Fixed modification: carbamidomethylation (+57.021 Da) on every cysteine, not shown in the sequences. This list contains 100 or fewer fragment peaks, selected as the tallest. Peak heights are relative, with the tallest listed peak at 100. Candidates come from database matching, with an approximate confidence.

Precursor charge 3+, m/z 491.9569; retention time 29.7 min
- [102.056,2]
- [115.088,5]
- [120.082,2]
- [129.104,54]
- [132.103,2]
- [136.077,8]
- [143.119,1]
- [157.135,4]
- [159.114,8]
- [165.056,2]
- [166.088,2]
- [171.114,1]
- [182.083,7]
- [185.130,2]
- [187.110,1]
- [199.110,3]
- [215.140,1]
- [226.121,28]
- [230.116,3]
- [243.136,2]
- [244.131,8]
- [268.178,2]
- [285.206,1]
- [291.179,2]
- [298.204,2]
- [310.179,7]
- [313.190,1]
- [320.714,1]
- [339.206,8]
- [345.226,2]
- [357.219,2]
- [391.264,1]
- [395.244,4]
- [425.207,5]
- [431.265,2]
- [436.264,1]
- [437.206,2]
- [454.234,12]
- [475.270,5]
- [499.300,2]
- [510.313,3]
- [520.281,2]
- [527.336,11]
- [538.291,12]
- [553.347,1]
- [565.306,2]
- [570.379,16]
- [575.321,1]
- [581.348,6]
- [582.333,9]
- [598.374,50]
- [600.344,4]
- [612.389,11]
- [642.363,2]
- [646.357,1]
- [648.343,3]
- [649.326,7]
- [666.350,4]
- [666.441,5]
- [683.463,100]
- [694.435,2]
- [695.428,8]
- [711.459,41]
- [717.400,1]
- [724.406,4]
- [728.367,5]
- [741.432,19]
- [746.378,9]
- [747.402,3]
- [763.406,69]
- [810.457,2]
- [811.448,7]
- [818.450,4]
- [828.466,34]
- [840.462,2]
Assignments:
182.083	y1 +Y
310.179	y2 +K
425.207	y3 +D
538.291	y4 +I
666.350	y5 +Q
763.406	y6 +P
285.206	b2 +KR
527.336	b4 +IE
598.374	b5 +A
711.459	b6 +I
520.281	y4-18
648.343	y5-18
649.326	y5-17
746.378	y6-17
268.178	b2-17
510.313	b4-17
581.348	b5-17
291.179	b5-17(2+)
694.435	b6-17
570.379	a5
683.463	a6
339.206	internal-IPQ
357.219	internal-IDK
454.234	internal-PQID
582.333	internal-PQIDK
102.056	E immonium
136.077	Y immonium
Ranking: {"KRIEAIPQIDKY": "99%"}
PTMs: none
Formula: C67H112N18O19
Calculated monoisotopic mass: 1472.8351 Da
Mass error: +9.3 ppm
Explained intensity: 59%
Cleavages seen: 9 of 11
Protein: Glutathione S-transferase class-mu 26 kDa isozyme (P08515)
Protein positions: 181-192
Protein's organism: Schistosoma japonicum
Measured neutral mass: 1472.849 Da
Cleavage: one end was not made by the enzyme
Order not fixed by the main ion series: K1-R2, I3-E4

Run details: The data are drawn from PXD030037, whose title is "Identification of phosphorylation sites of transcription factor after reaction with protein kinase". This one is from Malus domestica. Experimental condition: extract: in-gel chymotrypsin digest. The peptides result from digestion with chymotrypsin. Instrument used: Q Exactive.